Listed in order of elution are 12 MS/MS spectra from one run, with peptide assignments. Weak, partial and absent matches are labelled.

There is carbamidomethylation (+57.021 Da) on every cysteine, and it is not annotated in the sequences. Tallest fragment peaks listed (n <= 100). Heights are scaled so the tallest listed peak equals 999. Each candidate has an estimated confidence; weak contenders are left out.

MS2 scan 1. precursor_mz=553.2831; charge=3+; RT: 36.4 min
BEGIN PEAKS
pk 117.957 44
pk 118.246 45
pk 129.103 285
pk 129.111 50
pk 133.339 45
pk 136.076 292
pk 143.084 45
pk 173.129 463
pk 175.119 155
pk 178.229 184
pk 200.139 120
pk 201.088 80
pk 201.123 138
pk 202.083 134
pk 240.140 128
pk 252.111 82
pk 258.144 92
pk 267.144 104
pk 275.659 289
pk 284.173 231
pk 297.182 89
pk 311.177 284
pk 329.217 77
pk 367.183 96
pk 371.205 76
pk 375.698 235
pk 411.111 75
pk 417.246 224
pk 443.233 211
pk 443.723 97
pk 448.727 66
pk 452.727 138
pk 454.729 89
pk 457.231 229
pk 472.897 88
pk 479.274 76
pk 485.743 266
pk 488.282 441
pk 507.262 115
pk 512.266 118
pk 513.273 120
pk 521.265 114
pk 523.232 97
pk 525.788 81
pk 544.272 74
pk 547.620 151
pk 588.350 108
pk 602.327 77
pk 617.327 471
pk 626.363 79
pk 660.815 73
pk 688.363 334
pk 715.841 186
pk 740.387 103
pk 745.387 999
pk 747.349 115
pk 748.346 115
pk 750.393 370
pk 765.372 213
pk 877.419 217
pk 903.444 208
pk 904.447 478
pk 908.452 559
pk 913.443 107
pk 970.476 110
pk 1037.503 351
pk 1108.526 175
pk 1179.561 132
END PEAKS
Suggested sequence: KVGGHAAEYGAEALER (prob. 99%)
Mods: none; Molecular formula: C71H112N22O24; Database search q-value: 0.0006; Species: Bos taurus; Order not shown by the fragments: G3-H5, L14-E15
Fragment matches:
136.076 → Y immonium
175.119 → y1
201.088 → internal AE
240.140 → b5(2+)
252.111 → internal GGH
267.144 → b6-17(2+)
275.659 → b6(2+)
311.177 → b7(2+)
367.183 → b8-17(2+)
375.698 → b8(2+)
417.246 → y3
454.729 → y8(2+)
457.231 → b9(2+)
479.274 → b5
485.743 → b10(2+)
488.282 → y4
521.265 → b11(2+)
617.327 → y5
688.363 → y6
715.841 → y14(2+)
745.387 → y7
750.393 → b8
765.372 → y15(2+)
908.452 → y8
913.443 → b9
970.476 → b10
1037.503 → y9
1108.526 → y10
1179.561 → y11

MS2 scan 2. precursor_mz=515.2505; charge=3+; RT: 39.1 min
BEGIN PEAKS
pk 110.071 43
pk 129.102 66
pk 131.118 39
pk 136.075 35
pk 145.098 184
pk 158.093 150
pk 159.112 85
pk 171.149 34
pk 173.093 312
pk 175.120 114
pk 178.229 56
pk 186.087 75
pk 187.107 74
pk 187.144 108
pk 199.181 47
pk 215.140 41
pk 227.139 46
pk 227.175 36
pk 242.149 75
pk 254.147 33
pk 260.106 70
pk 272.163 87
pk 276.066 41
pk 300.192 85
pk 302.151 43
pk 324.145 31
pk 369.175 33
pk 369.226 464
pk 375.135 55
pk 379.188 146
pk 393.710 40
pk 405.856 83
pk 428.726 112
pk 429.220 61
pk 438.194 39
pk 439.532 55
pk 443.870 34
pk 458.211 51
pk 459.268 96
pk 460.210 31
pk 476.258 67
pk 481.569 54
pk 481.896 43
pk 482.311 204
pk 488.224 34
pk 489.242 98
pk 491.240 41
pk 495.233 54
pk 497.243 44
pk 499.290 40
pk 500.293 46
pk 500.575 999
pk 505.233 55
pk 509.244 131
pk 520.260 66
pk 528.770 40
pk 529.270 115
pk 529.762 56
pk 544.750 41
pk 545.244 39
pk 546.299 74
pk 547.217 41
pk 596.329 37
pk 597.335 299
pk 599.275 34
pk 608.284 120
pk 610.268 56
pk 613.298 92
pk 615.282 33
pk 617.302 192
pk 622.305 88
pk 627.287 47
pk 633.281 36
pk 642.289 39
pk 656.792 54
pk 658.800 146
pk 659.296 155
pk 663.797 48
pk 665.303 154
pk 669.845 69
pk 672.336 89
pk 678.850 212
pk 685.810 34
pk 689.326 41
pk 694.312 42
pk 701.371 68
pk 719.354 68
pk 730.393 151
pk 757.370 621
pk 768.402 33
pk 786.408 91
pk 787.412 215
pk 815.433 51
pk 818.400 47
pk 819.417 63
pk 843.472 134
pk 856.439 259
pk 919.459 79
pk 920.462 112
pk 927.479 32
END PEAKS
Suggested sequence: TLNPEHLGQGGVQR and a calcium ion in place of two protons (+37.947 Da), position not fixed by the fragments (prob. 40%); alternatively something else (prob. 60%)
Fragment matches:
110.071 → H immonium
158.093 → y1-17
175.120 → y1
187.144 → a2
215.140 → b2
405.856 → y11(3+)
443.870 → y12(3+)
459.268 → y4
476.258 → y9(2+)
481.569 → y13(3+)
509.244 → p-18(3+)
599.275 → y11-18(2+)
608.284 → y11(2+)
656.792 → y12-17(2+)
665.303 → y12(2+)
701.371 → y7

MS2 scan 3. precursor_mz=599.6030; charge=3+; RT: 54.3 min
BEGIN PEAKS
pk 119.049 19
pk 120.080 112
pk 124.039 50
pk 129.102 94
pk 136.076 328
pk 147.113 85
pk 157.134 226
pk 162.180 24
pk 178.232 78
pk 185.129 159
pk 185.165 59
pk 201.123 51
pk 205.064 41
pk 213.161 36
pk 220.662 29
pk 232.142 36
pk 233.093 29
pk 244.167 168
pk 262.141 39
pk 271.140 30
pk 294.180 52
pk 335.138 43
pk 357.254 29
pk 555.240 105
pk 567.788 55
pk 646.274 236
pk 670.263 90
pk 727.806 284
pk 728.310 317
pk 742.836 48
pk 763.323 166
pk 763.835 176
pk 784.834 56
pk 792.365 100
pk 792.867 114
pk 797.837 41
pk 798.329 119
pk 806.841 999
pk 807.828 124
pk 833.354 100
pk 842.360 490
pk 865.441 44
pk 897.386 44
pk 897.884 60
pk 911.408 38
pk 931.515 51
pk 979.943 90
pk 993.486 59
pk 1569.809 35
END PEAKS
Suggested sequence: LASAYGATELQDYCGR with a sodium ion in place of a proton (+21.982 Da); the site is not settled (prob. 90%)
Species: Mus musculus
Fragment matches:
136.076 → Y immonium
157.134 → a2
185.129 → b2
232.142 → y2
244.167 → a3
555.240 → y4
646.274 → y11(2+)
670.263 → y5
727.806 → y12(2+)
728.310 → y12(2+)+i
763.323 → y13(2+)
797.837 → y14-18(2+)
798.329 → y6
806.841 → y14(2+)
833.354 → y15-18(2+)
842.360 → y15(2+)
911.408 → y7

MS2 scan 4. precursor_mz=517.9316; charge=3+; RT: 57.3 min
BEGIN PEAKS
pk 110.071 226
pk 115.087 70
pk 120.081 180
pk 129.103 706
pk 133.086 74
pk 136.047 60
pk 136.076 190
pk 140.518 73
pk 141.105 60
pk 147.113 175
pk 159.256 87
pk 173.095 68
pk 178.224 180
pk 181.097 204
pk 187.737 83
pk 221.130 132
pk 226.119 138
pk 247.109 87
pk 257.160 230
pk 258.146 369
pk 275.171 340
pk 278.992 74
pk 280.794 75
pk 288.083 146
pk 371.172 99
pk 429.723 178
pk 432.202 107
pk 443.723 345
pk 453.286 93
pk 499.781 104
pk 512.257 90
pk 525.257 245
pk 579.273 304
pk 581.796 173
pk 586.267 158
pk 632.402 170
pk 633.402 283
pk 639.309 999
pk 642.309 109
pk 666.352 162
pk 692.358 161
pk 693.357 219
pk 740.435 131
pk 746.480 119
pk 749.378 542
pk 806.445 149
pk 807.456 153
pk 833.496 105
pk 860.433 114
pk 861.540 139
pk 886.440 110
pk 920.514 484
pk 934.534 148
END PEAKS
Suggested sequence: RSMGFIGHYLDQK (prob. 99%)
Mods: none; Molecular formula: C69H106N20O19S; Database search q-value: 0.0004; Species: Mus musculus; Order not shown by the fragments: R1-G4
Fragment matches:
110.071 → H immonium
120.081 → F immonium
129.103 → y1-18
136.076 → Y immonium
147.113 → y1
257.160 → y2-18
258.146 → y2-17
275.171 → y2
432.202 → b4
443.723 → b8(2+)
512.257 → p-17(3+)
525.257 → b9(2+)
579.273 → b5
581.796 → b10(2+)
639.309 → b11(2+)
666.352 → y5
692.358 → b6
749.378 → b7
860.433 → y7
886.440 → b8

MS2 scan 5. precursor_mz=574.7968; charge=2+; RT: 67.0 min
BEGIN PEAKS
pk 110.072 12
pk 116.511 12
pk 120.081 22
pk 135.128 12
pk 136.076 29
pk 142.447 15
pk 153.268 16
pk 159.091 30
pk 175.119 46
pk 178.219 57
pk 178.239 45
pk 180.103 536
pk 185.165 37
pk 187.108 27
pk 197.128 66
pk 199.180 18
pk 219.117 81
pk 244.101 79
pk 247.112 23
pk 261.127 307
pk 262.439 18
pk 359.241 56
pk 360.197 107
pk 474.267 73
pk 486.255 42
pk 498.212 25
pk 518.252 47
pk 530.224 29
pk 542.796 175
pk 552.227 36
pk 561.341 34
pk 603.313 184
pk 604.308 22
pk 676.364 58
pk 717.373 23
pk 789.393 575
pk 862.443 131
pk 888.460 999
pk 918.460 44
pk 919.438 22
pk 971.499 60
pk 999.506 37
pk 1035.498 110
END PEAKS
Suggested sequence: IM[Oxidation]VWEDLAR (prob. 99%)
Mods: oxidation on M2; Molecular formula: C51H81N13O15S; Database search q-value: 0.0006; Species: Mus musculus; Order not shown by the fragments: L7-A8
Fragment matches:
159.091 → W immonium
175.119 → y1
197.128 → b2-64
219.117 → internal M[Oxidation]V-28
247.112 → internal M[Oxidation]V
261.127 → b2
359.241 → y3
360.197 → b3
474.267 → y4
486.255 → y8-64(2+)
518.252 → y8(2+)
530.224 → internal VWED
542.796 → p-64(2+)
603.313 → y5
789.393 → y6
888.460 → y7
971.499 → y8-64
1035.498 → y8

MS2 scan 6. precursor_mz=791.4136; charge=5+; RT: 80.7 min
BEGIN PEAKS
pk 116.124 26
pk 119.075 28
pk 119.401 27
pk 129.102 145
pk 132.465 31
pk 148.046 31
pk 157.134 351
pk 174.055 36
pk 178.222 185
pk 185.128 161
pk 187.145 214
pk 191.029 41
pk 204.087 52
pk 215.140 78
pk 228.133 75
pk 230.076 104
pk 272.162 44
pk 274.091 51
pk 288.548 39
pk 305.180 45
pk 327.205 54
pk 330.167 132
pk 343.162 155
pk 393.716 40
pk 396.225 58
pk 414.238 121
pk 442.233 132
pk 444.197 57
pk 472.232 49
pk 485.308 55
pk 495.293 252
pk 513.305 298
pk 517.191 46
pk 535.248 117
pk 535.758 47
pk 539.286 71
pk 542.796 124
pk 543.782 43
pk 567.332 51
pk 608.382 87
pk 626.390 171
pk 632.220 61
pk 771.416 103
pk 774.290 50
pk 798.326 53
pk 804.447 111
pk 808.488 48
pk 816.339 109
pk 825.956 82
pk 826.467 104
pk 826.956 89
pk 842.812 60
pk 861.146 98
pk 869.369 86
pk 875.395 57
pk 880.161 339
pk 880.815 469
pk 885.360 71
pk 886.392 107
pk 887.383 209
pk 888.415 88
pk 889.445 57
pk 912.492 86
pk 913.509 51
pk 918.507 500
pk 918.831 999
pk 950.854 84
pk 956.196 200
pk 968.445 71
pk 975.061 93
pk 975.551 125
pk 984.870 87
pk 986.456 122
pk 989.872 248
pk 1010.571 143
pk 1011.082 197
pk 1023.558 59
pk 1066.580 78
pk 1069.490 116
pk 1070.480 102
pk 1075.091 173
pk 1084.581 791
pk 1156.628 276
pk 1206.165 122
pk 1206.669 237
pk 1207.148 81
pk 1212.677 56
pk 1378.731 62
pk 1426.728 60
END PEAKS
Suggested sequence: AISNN[Deamidated]EADAVTLDGGLVYEAGLKPNNLKPVVAEFHGTK (prob. 55%); alternatively AISN[Deamidated]NEADAVTLDGGLVYEAGLKPNNLKPVVAEFHGTK (prob. 45%)
Species: Bos taurus
Fragment matches (first sequence):
129.102 → y1-18
157.134 → a2
185.128 → b2
187.145 → internal TL-28
215.140 → internal TL
228.133 → internal NL
230.076 → internal NN[Deamidated]
272.162 → b3
305.180 → y3
327.205 → internal GGLV
330.167 → internal TLD
343.162 → internal LDGG
442.233 → y4
542.796 → y10(2+)
771.416 → y21(3+)
798.326 → b8-18
804.447 → y22(3+)
816.339 → b8
825.956 → y15(2+)
861.146 → y24(3+)
869.369 → b9-18
880.161 → y25(3+)
887.383 → b9
918.507 → y26(3+)
956.196 → y27(3+)
968.445 → b10-18
975.061 → y18(2+)
986.456 → b10
989.872 → y28(3+)
1010.571 → y19(2+)
1066.580 → y10-18
1069.490 → b11-18
1070.480 → b11-17
1075.091 → y20(2+)
1084.581 → y10
1156.628 → y21(2+)
1206.165 → y22(2+)
1206.669 → y22(2+)+i
1212.677 → y11
1426.728 → b28-17(2+)

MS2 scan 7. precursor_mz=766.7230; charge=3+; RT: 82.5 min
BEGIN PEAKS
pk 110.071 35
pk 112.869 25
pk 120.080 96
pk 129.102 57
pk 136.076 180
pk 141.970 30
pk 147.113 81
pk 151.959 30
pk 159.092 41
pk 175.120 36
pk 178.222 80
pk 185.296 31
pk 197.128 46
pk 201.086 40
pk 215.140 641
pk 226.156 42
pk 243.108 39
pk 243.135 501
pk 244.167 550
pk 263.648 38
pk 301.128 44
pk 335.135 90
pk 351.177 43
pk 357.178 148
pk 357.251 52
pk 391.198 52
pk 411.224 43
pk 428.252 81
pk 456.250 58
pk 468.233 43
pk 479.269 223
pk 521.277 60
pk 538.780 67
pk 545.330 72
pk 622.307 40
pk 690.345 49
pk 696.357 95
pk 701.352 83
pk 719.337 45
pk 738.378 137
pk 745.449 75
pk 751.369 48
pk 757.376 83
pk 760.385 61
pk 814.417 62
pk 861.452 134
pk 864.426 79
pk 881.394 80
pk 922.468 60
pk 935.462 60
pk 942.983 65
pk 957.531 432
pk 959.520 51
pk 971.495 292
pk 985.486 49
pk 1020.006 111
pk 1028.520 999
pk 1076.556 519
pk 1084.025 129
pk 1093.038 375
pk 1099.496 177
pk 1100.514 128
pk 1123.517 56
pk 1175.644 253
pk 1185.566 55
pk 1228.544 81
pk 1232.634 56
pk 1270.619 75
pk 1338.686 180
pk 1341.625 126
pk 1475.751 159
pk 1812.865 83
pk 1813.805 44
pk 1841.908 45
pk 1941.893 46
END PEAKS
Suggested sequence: IENGYFVHYFAPDSLSTIPK (prob. 99%)
Mods: none; Molecular formula: C109H156N24O31; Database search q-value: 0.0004; Species: Bos taurus; Order not shown by the fragments: F6-V7, F10-A11, P12-D13, S14-L15, S16-T17
Fragment matches:
110.071 → H immonium
120.080 → F immonium
129.102 → y1-18
136.076 → Y immonium
147.113 → y1
215.140 → a2
226.156 → y2-18
243.135 → b2
244.167 → y2
301.128 → internal HY
335.135 → internal NGY
357.178 → b3
357.251 → y3
479.269 → y9(2+)
545.330 → y5
738.378 → y13(2+)
745.449 → y7
861.452 → y15(2+)
942.983 → y16(2+)
957.531 → y9
971.495 → y17(2+)
1020.006 → y18-17(2+)
1028.520 → y18(2+)
1084.025 → y19-18(2+)
1093.038 → y19(2+)
1123.517 → b9
1175.644 → y11
1338.686 → y12
1341.625 → b11
1475.751 → y13
1941.893 → b17

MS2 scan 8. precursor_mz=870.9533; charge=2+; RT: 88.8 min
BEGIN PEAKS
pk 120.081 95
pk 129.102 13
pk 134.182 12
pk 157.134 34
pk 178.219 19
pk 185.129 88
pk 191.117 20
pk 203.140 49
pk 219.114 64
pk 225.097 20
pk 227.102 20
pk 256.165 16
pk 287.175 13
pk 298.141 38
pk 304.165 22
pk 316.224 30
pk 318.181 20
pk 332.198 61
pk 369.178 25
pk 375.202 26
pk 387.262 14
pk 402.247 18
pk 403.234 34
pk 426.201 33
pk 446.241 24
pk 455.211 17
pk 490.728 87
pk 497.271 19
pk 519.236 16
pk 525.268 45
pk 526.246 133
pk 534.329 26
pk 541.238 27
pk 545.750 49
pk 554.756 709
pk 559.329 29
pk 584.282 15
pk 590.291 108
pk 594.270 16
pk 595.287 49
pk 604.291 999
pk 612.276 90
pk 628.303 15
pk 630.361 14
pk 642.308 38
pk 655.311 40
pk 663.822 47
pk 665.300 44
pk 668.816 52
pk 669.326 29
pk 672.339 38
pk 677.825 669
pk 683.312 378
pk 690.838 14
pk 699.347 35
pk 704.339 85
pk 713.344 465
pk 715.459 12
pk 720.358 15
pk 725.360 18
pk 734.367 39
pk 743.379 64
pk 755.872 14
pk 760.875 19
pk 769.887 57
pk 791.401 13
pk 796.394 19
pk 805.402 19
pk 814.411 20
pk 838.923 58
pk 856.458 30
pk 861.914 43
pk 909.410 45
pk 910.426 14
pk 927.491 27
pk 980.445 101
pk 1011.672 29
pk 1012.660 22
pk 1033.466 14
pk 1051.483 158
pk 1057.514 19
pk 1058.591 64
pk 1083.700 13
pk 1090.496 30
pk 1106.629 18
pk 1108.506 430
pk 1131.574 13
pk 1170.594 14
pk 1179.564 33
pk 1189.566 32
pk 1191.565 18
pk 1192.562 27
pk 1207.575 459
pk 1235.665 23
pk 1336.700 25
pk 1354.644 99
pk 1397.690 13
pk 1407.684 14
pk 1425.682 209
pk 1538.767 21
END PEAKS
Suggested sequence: HSGTSAAAPEAAGVFALAL (prob. 99%)
Mods: none; Molecular formula: C77H121N21O25; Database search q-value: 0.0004; Species: Mus musculus; Order not shown by the fragments: H1-S2, G3-A6, P9-E10
Fragment matches:
120.081 → F immonium
185.129 → y2-18
191.117 → internal FA-28
203.140 → y2
219.114 → internal FA
225.097 → b2
227.102 → internal PE
256.165 → internal ALA
298.141 → internal APE
304.165 → internal GVF
316.224 → y3
318.181 → internal VFA
332.198 → internal FAL
369.178 → internal AAPE
375.202 → internal AGVF
387.262 → y4
403.234 → internal FALA
426.201 → internal PEAAG
455.211 → b10(2+)
490.728 → b11(2+)
525.268 → internal PEAAGV
526.246 → b12(2+)
534.329 → y5
541.238 → b6
545.750 → b13-18(2+)
554.756 → b13(2+)
584.282 → a7
594.270 → b7-18
595.287 → b14-18(2+)
604.291 → b14(2+)
612.276 → b7
665.300 → b8-18
668.816 → b15-18(2+)
677.825 → b15(2+)
683.312 → b8
704.339 → b16-18(2+)
713.344 → b16(2+)
760.875 → b17-18(2+)
769.887 → b17(2+)
796.394 → b18-18(2+)
805.402 → b18(2+)
909.410 → b10
980.445 → b11
1033.466 → b12-18
1051.483 → b12
1058.591 → y11
1090.496 → b13-18
1108.506 → b13
1189.566 → b14-18
1207.575 → b14
1354.644 → b15
1397.690 → a16
1425.682 → b16
1538.767 → b17

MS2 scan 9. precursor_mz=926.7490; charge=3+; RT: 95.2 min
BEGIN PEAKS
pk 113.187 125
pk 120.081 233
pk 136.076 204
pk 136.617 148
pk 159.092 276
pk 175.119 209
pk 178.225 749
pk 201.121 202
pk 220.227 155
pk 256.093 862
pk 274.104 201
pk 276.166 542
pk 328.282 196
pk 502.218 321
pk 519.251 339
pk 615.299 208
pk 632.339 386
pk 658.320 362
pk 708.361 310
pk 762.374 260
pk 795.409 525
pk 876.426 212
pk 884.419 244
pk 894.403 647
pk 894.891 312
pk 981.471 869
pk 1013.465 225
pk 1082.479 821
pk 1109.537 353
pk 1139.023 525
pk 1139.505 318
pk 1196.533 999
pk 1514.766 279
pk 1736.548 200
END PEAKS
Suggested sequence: DSALDLFNDPMWNQQWYLQDTR + a sodium ion in place of a proton (+21.982 Da) (site open) (prob. 90%)
Fragment matches:
120.081 → F immonium
136.076 → Y immonium
159.092 → W immonium
175.119 → y1
256.093 → b3-18
274.104 → b3
276.166 → y2
502.218 → b5
519.251 → y4
615.299 → b6
632.339 → y5
762.374 → b7
795.409 → y6
876.426 → b8
981.471 → y7
1082.479 → y16(2+)
1109.537 → y8
1139.023 → y17(2+)
1196.533 → y18(2+)

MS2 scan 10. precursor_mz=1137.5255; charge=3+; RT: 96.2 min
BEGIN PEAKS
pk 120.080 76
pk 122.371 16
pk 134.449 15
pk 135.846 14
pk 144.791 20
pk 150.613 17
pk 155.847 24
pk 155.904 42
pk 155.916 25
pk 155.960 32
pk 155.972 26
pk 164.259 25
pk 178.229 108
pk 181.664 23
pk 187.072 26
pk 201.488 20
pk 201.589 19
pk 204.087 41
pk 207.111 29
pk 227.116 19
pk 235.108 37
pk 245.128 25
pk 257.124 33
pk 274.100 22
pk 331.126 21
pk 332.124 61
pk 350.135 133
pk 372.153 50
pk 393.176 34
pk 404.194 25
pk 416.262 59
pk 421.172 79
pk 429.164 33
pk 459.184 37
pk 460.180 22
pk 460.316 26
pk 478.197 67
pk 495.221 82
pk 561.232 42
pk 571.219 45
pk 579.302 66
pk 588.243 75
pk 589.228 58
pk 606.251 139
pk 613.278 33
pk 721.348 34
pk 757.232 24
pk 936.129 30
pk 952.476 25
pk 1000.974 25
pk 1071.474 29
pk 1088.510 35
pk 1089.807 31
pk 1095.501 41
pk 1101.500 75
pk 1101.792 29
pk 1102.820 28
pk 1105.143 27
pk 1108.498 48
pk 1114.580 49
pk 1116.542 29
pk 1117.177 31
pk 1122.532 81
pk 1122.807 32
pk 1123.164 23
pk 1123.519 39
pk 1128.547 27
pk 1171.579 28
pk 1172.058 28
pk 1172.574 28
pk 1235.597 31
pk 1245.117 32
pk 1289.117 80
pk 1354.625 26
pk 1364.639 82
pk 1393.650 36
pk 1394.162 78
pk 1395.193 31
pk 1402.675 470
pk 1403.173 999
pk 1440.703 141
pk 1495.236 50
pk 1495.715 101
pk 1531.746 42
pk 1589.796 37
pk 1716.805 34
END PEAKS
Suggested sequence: no peptide assigned

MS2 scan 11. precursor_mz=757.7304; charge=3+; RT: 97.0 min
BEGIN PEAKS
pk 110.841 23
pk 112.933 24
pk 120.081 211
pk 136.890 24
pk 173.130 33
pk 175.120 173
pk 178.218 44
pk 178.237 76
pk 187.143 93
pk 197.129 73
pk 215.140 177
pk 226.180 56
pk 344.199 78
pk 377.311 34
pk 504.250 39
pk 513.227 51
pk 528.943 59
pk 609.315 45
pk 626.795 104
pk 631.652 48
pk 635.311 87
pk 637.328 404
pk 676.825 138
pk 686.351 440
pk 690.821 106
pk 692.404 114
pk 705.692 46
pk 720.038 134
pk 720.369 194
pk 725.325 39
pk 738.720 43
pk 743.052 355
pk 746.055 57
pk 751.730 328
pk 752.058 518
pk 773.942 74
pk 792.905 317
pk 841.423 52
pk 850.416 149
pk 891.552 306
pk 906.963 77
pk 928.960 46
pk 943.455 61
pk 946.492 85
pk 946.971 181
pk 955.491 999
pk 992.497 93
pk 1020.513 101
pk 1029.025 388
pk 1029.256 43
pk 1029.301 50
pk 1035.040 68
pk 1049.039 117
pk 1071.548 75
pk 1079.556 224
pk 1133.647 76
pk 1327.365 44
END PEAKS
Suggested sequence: LTFPLDYHLNQPFLFVLR with a potassium ion in place of a proton (+37.956 Da) (unlocalised) (prob. 45%); alternatively LTFPLDYHLNQPFIFVLR with a potassium ion in place of a proton (+37.956 Da); the site is not settled (prob. 45%)
Fragment matches (first sequence):
120.081 → F immonium
175.120 → y1
187.143 → a2
197.129 → b2-18
215.140 → b2
344.199 → b3-18
513.227 → b8(2+)
626.795 → b10(2+)
637.328 → y15(3+)
686.351 → y16(3+)
690.821 → b11(2+)
692.404 → y11(2+)
720.038 → y17(3+)
720.369 → y17(3+)+i
725.325 → b6
751.730 → p-18(3+)
752.058 → p-17(3+)
773.942 → y12(2+)
841.423 → y13-18(2+)
850.416 → y13(2+)
891.552 → y7
906.963 → y14(2+)
946.492 → y15-18(2+)
946.971 → y15-17(2+)
955.491 → y15(2+)
992.497 → b16(2+)
1020.513 → y16-17(2+)
1029.025 → y16(2+)
1049.039 → b17(2+)
1079.556 → y17(2+)
1133.647 → y9

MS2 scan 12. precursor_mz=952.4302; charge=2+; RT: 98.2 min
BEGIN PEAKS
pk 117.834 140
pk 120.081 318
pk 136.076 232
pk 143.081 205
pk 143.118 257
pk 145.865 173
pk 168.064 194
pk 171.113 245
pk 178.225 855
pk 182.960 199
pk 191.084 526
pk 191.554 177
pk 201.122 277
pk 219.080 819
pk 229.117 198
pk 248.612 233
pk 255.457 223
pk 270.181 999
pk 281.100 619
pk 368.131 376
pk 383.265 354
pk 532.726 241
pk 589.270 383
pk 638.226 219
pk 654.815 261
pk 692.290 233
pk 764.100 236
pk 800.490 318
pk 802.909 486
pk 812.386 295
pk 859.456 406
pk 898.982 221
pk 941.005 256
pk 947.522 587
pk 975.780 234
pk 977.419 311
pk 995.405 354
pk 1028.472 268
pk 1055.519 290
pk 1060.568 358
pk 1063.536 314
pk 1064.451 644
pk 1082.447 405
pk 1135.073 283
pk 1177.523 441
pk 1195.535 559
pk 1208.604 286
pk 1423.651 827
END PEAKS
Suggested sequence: YLGDQDATMSILDISMM (prob. 90%)
Mods: none; Molecular formula: C80H130N18O29S3; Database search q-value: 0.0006; Species: Bos taurus; Order not shown by the fragments: Y1-D6, A7-M9, L12-D13
Fragment matches:
136.076 → Y immonium
281.100 → y2
368.131 → y3
692.290 → b6
977.419 → b9-18
995.405 → b9
1064.451 → b10-18
1082.447 → b10
1177.523 → b11-18
1195.535 → b11
1423.651 → b13

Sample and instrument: The biological source of the sample is Mus musculus. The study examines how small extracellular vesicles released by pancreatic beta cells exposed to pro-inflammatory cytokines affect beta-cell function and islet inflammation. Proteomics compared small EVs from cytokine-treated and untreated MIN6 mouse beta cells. The sample: strain: MIN6; material: small extracellular vesicles from beta cells. Proteins were proteolysed with trypsin. The peptide ions were fragmented by HCD; the mass spectrometer was Orbitrap Fusion Lumos.